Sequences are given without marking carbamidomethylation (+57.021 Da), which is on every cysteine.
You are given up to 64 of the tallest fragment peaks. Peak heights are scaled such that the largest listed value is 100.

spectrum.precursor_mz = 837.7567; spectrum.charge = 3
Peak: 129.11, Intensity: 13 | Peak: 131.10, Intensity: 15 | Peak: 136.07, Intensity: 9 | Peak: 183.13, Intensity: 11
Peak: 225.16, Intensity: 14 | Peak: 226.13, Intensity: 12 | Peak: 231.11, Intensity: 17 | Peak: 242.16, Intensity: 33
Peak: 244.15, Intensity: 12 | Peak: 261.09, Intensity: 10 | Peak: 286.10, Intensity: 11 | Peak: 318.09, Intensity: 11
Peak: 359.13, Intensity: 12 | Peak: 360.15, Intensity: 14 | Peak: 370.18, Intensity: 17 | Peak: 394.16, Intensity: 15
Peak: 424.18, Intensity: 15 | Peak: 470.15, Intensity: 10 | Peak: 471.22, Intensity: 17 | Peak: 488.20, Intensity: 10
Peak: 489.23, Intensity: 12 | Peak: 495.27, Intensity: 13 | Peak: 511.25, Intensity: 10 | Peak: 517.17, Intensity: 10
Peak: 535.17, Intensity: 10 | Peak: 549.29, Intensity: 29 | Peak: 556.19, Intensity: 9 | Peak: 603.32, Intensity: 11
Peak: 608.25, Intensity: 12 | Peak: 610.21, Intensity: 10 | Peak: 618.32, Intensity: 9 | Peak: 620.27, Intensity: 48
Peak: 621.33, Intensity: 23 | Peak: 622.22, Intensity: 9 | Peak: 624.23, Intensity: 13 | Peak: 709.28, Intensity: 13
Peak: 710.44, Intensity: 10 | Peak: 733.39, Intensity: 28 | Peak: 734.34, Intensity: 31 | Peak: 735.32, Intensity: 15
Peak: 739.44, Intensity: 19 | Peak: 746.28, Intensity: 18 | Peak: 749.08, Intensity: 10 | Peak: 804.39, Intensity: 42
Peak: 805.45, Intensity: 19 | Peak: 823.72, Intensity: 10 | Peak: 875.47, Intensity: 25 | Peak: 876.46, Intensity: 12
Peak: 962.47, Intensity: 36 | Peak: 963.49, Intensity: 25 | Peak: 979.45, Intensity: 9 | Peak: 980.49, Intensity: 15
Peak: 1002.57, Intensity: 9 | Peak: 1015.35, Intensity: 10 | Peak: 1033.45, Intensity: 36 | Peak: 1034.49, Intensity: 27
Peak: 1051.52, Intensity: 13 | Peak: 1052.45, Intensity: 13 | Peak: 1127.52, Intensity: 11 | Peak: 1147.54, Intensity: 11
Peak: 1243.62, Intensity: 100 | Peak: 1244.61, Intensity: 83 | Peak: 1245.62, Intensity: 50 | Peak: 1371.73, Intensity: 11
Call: IQQFTEYDDKPIASAAIATICR
P(correct): 99%
Molecular formula: C110H175N29O36S; Monoisotopic mass: 2510.2475 Da; Precursor mass error: +0.3 ppm; Matched intensity: 53%; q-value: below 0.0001; Protein match: PBS lyase HEAT-like repeat (Tery_0990, Q117F4); Location: 152-173; Organism: Trichodesmium erythraeum
Identified fragments: 549.29 = y4; 620.27 = y5; 733.39 = y6; 804.39 = y7; 875.47 = y8; 962.47 = y9; 1033.45 = y10; 1243.62 = y12; 1371.73 = y13; 242.16 = b2; 370.18 = b3; 517.17 = b4; 618.32 = b5; 318.09 = y2-NH3; 489.23 = a4; 136.07 = Y immonium; 621.33 = y5 isotope; 805.45 = y7 isotope; 876.46 = y8 isotope; 963.49 = y9 isotope; 1034.49 = y10 isotope; 1244.61 = y12 isotope

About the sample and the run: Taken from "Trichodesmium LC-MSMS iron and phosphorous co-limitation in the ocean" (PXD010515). Organism of origin: Trichodesmium erythraeum IMS101. Sample details: strain: IMS101. Digestion of the proteins employed trypsin. Instrument | Orbitrap Fusion. The fragment scans are low resolution (about ±0.5 m/z).